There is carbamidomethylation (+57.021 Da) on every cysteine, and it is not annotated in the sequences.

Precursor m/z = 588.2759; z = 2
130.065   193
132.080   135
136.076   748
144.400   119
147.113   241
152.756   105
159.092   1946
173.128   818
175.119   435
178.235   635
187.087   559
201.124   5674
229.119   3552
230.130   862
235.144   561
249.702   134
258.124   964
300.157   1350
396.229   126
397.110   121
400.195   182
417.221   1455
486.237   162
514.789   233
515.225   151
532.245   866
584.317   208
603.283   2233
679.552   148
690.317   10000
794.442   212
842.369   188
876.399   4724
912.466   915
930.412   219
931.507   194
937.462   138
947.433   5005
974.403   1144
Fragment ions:
ion	m/z
y1 +R	175.12
y3 +NQ	417.22
y4 +D	532.25
y5 +A	603.28
y6 +S	690.32
y7 +W	876.40
y8 +A	947.43
b2 +DI	229.12
b3 +A	300.16
b4 +W	486.24
y3-NH3	400.20
y4-NH3	515.23
y8-NH3	930.41
a2	201.12
int AW-CO	230.13
int AW	258.12
Imm-W	159.09
Call: DIAWSADNQR (very high, 99%)
Modified residues: none
Elemental formula: C49H74N16O18
Theoretical neutral mass: 1174.5367 Da
Precursor mass error: +0.5 ppm
Bond coverage: 7 of 9
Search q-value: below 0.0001
Stretches of unproven order: D1-I2, N8-Q9

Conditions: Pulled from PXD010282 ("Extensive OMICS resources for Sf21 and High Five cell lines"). The study covers Spodoptera frugiperda and Trichoplusia ni. Experimental condition: strain: High Five; material: cells; extract: tryptic peptides, high pH reversed-phase prefractionated; method: MaxQuant Andromeda peak list, HCD FTMS. Peptides were generated by digestion with trypsin. Processing: isotope clusters collapsed and converted to charge 1; other peaks left as measured.